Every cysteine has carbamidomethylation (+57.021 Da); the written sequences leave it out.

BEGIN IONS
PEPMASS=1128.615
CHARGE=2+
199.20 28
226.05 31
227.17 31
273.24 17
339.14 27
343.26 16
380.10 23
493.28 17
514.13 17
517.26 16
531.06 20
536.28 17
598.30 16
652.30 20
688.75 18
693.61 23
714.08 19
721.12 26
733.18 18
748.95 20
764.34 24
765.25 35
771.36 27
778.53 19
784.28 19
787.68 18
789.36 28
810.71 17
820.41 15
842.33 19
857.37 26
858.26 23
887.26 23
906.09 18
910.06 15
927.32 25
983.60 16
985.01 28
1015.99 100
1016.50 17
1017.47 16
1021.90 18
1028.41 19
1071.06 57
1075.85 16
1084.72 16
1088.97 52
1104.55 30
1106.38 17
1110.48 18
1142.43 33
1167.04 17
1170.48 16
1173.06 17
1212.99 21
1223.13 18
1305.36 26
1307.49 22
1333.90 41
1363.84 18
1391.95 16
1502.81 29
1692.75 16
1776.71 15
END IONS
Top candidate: none found

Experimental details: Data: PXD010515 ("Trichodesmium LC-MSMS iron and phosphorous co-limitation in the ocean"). The sample was sourced from Trichodesmium erythraeum IMS101. Sample conditions: strain: IMS101. Enzymatic digestion was performed using trypsin. Data acquired on Orbitrap Fusion. Fragment m/z values are accurate only to about 0.5.